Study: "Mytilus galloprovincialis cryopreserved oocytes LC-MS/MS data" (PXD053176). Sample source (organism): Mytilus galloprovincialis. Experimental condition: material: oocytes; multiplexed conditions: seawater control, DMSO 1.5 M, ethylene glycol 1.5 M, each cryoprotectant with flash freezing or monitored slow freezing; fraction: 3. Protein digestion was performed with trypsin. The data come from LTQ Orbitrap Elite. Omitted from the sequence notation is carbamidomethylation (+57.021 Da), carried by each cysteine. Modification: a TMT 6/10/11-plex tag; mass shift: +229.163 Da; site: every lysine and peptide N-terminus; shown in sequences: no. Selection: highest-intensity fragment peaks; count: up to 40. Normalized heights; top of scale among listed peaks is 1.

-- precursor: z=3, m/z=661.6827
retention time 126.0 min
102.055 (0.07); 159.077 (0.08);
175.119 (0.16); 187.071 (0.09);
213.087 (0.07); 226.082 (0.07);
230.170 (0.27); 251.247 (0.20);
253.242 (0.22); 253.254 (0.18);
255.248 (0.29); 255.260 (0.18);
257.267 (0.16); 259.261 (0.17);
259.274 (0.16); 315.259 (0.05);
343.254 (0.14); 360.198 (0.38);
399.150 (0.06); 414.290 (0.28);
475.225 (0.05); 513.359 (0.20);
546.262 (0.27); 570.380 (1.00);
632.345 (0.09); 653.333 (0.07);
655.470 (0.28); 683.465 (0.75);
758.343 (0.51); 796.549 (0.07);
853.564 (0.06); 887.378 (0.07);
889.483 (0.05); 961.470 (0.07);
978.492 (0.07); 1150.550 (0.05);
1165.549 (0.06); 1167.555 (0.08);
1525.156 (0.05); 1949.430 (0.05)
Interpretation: LAVGLIGENEPDADGQR
ID confidence: almost certain, 99%
Modified residues: only the fixed ones
Calculated mass: 1982.0272 Da
Bonds covered: 13 of 16
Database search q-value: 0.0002
Protein: 3-hydroxyacyl-CoA dehydrogenase type-2 (U3GM45)
Location: 129-145
Organism: Mytilus galloprovincialis
Stretches of unproven order: E8-N9, P11-D12, G15-Q16
Ions assigned:
102.055 imm(E)
159.077 int(GE-CO)
175.119 y(1)
187.071 int(GE)
213.087 int(PD)
230.170 whole tag
315.259 a(1)
343.254 b(1)
360.198 y(3)
399.150 int(PDAD)
414.290 b(2)
475.225 y(4)
513.359 b(3)
546.262 y(5)
570.380 b(4)
655.470 a(5)
683.465 b(5)
758.343 y(7)
796.549 b(6)
853.564 b(7)
887.378 y(8)